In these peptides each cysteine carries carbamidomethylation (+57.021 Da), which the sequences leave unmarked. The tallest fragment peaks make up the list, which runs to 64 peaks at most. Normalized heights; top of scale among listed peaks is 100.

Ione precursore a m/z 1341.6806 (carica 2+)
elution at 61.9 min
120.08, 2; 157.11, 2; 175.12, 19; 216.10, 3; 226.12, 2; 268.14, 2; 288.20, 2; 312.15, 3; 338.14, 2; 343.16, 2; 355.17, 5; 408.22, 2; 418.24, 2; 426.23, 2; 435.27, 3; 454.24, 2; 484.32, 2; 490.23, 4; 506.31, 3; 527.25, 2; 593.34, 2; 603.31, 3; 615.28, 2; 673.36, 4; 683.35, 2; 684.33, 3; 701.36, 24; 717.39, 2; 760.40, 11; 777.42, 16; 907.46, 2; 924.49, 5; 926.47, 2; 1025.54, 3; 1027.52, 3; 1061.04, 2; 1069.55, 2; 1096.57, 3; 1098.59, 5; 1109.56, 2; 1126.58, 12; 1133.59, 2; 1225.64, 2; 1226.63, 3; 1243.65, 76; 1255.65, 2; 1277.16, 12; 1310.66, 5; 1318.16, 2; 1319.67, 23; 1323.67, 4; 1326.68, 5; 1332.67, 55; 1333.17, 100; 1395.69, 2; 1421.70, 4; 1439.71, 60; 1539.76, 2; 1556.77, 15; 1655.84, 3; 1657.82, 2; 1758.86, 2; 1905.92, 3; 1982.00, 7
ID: ETVSQRPGATVPTDFATFPSSAFLR
ID confidence: 99%
Alternatives: -
Mods: none; Elemental formula: C120H184N32O38; Calculated mass: 2681.3449 Da; Error: +0.6 ppm; Share of listed intensity explained: 89%; Bonds covered: 18 of 24; Protein: Dynactin subunit 1 (DCTN1, Q14203); Organism: Homo sapiens; Precursor neutral mass: 2681.347 Da; Order not fixed by the main ion series: V3-S4, P7-A9, P12-D14, P19-S20
Fragment ions:
* 120.08 = imm. F
* 157.11 = y1-H2O
* 175.12 = y1
* 216.10 = internal SQ
* 226.12 = internal PGA
* 288.20 = y2
* 312.15 = b3-H2O
* 343.16 = internal PSSA
* 418.24 = y3-NH3
* 426.23 = internal PGATV
* 435.27 = y3
* 490.23 = internal PSSAF
* 506.31 = y4
* 527.25 = b5-H2O
* 593.34 = y5
* 603.31 = b12-H2O++
* 673.36 = a6
* 683.35 = b6-H2O
* 684.33 = b6-NH3
* 701.36 = b6
* 760.40 = y7-NH3
* 777.42 = y7
* 907.46 = y8-NH3
* 924.49 = y8
* 926.47 = b9
* 1025.54 = y9
* 1027.52 = b10
* 1061.04 = y20-NH3++
* 1069.55 = y20++
* 1096.57 = y10
* 1098.59 = a11
* 1109.56 = b11-NH3
* 1126.58 = b11
* 1133.59 = y21++
* 1225.64 = y11-H2O
* 1226.63 = y23++
* 1243.65 = y11
* 1277.16 = y24++
* 1332.67 = prec-H2O++
* 1333.17 = prec-NH3++
* 1421.70 = b14-H2O
* 1439.71 = b14
* 1556.77 = y14
* 1655.84 = y15
* 1657.82 = b16
* 1758.86 = b17
* 1905.92 = b18
* 1982.00 = y19

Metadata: In terms of species, the sample is from Homo sapiens. Experimental condition: strain: HEK293; material: cells; extract: total proteome; method: SILAC labelling; fraction: 04. Digestion of the proteins employed trypsin. Fragment ions were generated by HCD.